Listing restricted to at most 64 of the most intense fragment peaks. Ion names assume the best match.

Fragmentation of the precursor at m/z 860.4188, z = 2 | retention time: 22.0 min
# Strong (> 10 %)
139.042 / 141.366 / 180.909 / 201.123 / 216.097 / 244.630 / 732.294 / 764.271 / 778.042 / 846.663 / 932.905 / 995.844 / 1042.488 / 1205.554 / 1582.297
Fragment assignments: {"201.123": "b2", "1042.488": "y9", "1205.554": "y10"}
Hits:
- SISQVYNNSQEVSHK 60%
- anything else 40%

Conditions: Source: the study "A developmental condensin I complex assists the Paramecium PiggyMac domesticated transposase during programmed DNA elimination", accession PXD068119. The sample derives from Paramecium tetraurelia. Protease for the digest: trypsin. Data were collected on timsTOF Pro 2.